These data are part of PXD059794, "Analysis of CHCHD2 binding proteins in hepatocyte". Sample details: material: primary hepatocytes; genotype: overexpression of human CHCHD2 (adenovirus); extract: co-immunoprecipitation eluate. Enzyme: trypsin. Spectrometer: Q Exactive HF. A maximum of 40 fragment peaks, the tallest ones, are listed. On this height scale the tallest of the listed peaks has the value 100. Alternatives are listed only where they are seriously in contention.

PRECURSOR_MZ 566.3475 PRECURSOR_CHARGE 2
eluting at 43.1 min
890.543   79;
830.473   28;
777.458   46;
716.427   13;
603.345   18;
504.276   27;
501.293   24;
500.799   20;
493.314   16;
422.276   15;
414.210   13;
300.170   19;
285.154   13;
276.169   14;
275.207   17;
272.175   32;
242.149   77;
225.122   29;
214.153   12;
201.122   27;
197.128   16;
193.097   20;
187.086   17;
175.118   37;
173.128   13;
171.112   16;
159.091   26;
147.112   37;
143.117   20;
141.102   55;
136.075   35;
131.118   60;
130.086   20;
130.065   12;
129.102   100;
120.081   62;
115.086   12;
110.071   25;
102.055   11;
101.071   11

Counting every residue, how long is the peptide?
Residues: 10.

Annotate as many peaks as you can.
147.11 -> y1, 275.21 -> y2, 422.28 -> y3, 493.31 -> y4, 777.46 -> y7, 890.54 -> y8, 242.15 -> b2, 129.10 -> y1-H2O, 130.09 -> y1-NH3, 501.29 -> y9-NH3++, 225.12 -> b2-NH3, 214.15 -> a2, 285.15 -> int(LGN), 101.07 -> imm. Q, 120.08 -> imm. F

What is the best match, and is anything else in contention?
- LQLGNIAFKK [0.99]

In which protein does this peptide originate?
Myosin-9 (Myh9, Q8VDD5), residues 347 to 356.

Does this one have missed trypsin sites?
Uncut after K9; total 1.